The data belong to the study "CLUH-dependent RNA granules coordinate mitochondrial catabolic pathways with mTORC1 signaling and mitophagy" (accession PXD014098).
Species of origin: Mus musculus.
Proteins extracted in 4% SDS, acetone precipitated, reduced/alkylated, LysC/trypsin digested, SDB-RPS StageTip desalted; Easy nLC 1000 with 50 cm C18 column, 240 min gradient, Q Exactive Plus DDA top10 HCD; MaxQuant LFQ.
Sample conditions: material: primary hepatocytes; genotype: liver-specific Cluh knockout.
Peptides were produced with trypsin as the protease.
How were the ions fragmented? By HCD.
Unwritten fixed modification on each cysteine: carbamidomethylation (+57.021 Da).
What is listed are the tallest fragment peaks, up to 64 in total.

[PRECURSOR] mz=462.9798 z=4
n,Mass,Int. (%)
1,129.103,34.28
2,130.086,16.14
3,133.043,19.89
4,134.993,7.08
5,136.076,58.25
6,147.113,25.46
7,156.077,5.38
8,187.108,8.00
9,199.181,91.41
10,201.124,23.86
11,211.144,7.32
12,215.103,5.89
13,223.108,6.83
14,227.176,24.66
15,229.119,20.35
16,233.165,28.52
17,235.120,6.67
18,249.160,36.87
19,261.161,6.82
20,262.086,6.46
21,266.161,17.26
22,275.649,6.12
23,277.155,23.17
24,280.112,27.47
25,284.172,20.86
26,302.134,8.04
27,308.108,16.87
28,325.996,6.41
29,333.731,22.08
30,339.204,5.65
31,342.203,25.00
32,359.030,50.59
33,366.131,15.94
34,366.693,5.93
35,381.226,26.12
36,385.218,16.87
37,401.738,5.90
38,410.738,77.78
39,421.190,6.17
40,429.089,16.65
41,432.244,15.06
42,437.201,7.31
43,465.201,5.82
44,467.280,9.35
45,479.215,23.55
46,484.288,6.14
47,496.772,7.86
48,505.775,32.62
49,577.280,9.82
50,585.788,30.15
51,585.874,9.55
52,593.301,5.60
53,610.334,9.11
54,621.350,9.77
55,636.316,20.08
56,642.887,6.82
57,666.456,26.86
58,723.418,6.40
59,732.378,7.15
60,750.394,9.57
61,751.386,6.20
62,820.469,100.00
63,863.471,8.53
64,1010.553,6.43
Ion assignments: 147.113 [y1 +K], 284.172 [y2 +H], 385.218 [y3 +T], 484.288 [y4 +V], 621.350 [y5 +H], 750.394 [y6 +E], 863.471 [y7 +L], 432.244 [y7^2], 1010.553 [y8 +F], 505.775 [y8^2], 585.788 [y9^2 +C], 636.316 [y10^2 +T], 277.155 [b2 +IY], 479.215 [b4 +SD], 129.103 [y1-H2O], 130.086 [y1-NH3], 266.161 [y2-H2O], 732.378 [y6-H2O], 366.693 [y6-H2O^2], 496.772 [y8-H2O^2], 577.280 [y9-NH3^2], 249.160 [a2], 302.134 [int SDV], 366.131 [int YSD], 421.190 [int CFL], 465.201 [int YSDV], 133.043 [Imm-C(cam)], 136.076 [Imm-Y]
Ranking: {"IYSDVTCFLEHVTHK": "very strong"}
Modified residues: only the fixed ones
Chemical formula: C83H125N21O25S
Precursor mass error: +1.3 ppm
Order not shown by the fragments: I1-Y2, S3-D4